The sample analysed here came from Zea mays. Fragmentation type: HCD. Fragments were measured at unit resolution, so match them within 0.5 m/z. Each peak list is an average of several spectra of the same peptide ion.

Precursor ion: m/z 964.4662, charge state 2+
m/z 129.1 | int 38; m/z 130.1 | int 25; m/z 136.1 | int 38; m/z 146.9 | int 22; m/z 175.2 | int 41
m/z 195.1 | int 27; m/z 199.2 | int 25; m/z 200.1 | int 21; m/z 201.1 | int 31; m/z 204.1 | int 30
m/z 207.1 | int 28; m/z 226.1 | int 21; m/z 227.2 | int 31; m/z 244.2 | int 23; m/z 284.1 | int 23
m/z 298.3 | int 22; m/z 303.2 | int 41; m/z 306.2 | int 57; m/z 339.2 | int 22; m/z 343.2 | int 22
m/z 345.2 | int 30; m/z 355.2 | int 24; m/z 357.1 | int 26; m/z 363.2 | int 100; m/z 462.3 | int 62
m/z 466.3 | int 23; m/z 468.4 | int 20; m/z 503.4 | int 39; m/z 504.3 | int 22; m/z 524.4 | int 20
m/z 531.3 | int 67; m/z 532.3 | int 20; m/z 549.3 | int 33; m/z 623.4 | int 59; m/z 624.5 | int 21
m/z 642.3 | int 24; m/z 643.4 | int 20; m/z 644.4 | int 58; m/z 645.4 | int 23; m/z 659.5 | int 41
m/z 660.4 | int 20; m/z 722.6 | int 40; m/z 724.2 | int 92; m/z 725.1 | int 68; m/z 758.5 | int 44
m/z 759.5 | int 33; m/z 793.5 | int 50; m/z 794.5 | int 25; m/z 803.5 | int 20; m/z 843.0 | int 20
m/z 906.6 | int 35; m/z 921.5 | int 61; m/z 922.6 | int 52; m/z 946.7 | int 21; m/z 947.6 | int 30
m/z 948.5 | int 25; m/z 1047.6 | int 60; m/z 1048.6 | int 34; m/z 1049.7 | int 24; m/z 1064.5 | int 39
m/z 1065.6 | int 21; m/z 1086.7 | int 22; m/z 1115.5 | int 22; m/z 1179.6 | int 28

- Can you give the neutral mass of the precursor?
  Taking the proton mass 1.00728 off the m/z and then multiplying by 2 gives 1926.918 Da.

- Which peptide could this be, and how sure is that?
  LLAC[+57.0215]GSM[+15.9949]DGTIAVYDAVR (high, 99%)

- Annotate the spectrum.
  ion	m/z
imm. Y	136.1
y1	175.2
a2	199.2
b2	227.2
b3	298.3
y3	345.2
y5	623.4
y5 isotope	624.5
y6	722.6
y7	793.5
y7 isotope	794.5
y8	906.6
b9	921.5
y10	1064.5
y10 isotope	1065.6
y11	1179.6

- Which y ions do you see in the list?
  y1, y3, y5, y6, y7, y8, y10 and y11.

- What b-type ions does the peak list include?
  b2, b3 and b9.

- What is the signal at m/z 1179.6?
  Assignment for m/z 1179.6: y11, i.e. the last 11 residues (DGTIAVYDAVR), charge 1+.